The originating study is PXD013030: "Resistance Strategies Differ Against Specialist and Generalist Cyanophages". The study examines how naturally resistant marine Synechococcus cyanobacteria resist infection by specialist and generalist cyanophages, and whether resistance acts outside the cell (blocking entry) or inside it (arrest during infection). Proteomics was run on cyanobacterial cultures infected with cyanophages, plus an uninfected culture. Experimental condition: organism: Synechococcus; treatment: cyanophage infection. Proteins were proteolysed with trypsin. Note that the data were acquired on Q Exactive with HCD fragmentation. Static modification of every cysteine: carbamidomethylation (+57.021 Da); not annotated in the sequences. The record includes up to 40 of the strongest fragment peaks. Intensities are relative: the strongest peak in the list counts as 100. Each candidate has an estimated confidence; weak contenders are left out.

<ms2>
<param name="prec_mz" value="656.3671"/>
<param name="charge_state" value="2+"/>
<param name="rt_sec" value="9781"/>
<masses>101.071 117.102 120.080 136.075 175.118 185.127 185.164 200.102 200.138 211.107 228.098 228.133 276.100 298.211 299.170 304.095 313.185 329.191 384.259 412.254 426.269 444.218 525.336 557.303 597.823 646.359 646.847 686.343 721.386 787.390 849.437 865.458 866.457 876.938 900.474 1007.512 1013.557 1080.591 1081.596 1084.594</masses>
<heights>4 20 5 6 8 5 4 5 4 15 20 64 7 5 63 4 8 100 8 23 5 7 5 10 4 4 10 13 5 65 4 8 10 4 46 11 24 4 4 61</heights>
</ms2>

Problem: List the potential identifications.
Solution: VQALITELDPGR
Est. probability: 0.99
Competing matches: none in contention

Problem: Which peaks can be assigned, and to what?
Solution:
329.191 → y3
787.390 → y7
228.133 → b2
299.170 → b3
1084.594 → y10
900.474 → y8
1013.557 → y9
412.254 → b4
211.107 → b2-NH3
686.343 → y6
557.303 → y5
384.259 → a4
175.118 → y1
313.185 → int(QAL)
444.218 → y4
298.211 → int(ALI)
185.127 → int(AL)
426.269 → int(QALI)
525.336 → b5
200.102 → int(QA)
200.138 → a2
101.071 → imm Q
1081.596 → b10 isotope
1080.591 → b10
597.823 → y11-H2O^2+